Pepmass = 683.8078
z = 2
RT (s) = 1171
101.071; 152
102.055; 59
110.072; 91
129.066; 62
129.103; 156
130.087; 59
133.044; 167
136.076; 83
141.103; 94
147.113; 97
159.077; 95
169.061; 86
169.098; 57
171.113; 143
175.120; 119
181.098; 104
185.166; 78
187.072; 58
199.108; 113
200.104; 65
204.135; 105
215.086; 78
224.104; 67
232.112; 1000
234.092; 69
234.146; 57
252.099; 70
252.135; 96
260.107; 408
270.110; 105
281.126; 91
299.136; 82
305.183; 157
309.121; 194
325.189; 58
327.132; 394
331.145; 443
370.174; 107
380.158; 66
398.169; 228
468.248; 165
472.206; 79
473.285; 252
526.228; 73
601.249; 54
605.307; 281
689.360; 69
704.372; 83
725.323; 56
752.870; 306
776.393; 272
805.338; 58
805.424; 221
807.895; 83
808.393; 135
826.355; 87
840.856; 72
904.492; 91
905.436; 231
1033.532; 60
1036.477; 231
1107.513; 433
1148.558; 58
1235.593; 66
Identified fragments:
- immonium Q, 101.071
- immonium E, 102.055
- a1, 133.044
- y1, 175.120
- a2, 232.112
- b2, 260.107
- b3, 331.145
- y4, 473.285
- y6, 689.360
- y7, 776.393
- y8, 905.436
- y9, 1036.477
- y10, 1107.513
Assignment: C[Carbamidomethyl]VAMESTDGLQR
Match probability: 99%
Alternative assignments: none found
Formula: C53H91N17O21S2
Calculated monoisotopic mass: 1365.6017 Da
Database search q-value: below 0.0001
Further peaks fit a co-eluting peptide: EGTGAQPTASDEVTVHYTGK (3+, m/z 683.32): y1 147.113, b2 187.072, y2 204.135, y3 305.183, y4 468.248, y5 605.307, y6 704.372, y7 805.424, y8 904.492, y9 1033.532, y10 1148.558, y11 1235.593

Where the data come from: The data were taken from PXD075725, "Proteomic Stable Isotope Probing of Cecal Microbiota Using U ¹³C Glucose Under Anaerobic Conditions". Cleaved with trypsin. Fragment spectra were generated by HCD and measured on Orbitrap Fusion Lumos.